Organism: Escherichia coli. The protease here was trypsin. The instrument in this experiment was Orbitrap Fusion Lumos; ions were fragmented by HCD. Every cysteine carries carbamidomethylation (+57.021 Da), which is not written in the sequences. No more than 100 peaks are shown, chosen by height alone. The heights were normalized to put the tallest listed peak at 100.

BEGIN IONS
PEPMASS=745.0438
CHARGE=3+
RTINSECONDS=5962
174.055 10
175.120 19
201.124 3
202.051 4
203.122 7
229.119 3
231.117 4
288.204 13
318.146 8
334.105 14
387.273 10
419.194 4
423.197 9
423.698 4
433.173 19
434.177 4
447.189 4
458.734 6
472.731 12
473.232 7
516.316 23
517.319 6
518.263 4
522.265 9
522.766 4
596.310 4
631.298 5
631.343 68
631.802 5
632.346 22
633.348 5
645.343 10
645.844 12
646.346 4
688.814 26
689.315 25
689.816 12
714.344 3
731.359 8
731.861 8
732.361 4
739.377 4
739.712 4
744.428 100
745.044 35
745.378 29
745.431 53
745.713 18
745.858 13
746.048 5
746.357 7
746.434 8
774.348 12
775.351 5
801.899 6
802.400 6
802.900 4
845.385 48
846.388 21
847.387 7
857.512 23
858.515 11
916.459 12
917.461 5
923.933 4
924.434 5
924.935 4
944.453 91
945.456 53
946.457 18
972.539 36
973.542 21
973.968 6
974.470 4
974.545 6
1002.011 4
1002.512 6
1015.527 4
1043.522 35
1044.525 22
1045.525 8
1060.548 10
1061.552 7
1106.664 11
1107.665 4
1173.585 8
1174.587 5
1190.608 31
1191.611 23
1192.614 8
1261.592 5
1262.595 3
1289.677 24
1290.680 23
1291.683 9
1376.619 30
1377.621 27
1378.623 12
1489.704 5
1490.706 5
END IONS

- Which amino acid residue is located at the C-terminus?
  Residue: arginine (R).

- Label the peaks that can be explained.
  * 944.453 = b(8)
* 631.343 = y(5)
* 945.456 = b(8) M+1
* 845.385 = b(7)
* 972.539 = y(8)
* 745.044 = prec+++
* 1043.522 = b(9)
* 1190.608 = y(9)
* 1376.619 = b(11)
* 745.378 = prec+++ M+1
* 1377.621 = b(11) M+1
* 688.814 = b(11)++
* 689.315 = b(11)++ M+1
* 1289.677 = y(10)
* 857.512 = y(7)
* 1191.611 = y(9) M+1
* 1290.680 = y(10) M+1
* 516.316 = y(4)
* 632.346 = y(5) M+1
* 1044.525 = b(9) M+1
* 846.388 = b(7) M+1
* 973.542 = y(8) M+1
* 433.173 = internal VW(diox)D
* 175.120 = y(1)
* 745.713 = prec+++ M+2
* 946.457 = b(8) M+2
* 334.105 = internal W(diox)D
* 288.204 = y(2)
* 916.459 = a(8)
* 645.844 = y(10)++ M+1
* 689.816 = b(11)++ M+2
* 774.348 = b(6)
* 472.731 = b(8)++
* 1378.623 = b(11) M+2
* 858.515 = y(7) M+1
* 645.343 = y(10)++
* 387.273 = y(3)
* 1291.683 = y(10) M+2
* 522.265 = b(9)++
* 423.197 = b(7)++
* 1192.614 = y(9) M+2
* 1045.525 = b(9) M+2
* 1173.585 = y(9)-NH3
* 318.146 = internal VW(diox)
* 746.357 = a(6)
* 847.387 = b(7) M+2
* 473.232 = b(8)++ M+1
* 203.122 = a(2)
* 1002.512 = y(16)++ M+1
* 802.400 = b(13)++ M+1
* 801.899 = b(13)++
* 974.545 = y(8) M+2
* 517.319 = y(4) M+1
* 1174.587 = y(9)-NH3 M+1
* 631.298 = b(10)++
* 746.048 = prec+++ M+3
* 1489.704 = b(12)
* 1490.706 = b(12) M+1
* 917.461 = a(8) M+1
* 775.351 = b(6) M+1
* 924.434 = b(15)++ M+1
* 633.348 = y(5) M+2
* 631.802 = b(10)++ M+1
* 1261.592 = b(10)
* 522.766 = b(9)++ M+1
* 434.177 = internal VW(diox)D M+1
* 423.698 = b(7)++ M+1
* 923.933 = b(15)++
* 739.712 = prec-NH3+++ M+1
* 739.377 = prec-NH3+++
* 231.117 = b(2)
* 924.935 = b(15)++ M+2
* 1002.011 = y(16)++
* 646.346 = y(10)++ M+2
* 1015.527 = a(9)
* 802.900 = b(13)++ M+2
* 447.189 = internal W(diox)DI
* 229.119 = internal VE
* 201.124 = internal VE-CO
* 1262.595 = b(10) M+1

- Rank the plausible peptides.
  MVEREEAVVW(diox)DILDEVIR, probability 90%

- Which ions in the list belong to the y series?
  y1, y2, y3, y4, y5, y7, y8, y9, y10 and y16.

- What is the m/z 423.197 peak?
  What appears at m/z 423.197 is b(7)++, namely the first 7 residues (MVEREEA), charge 2+.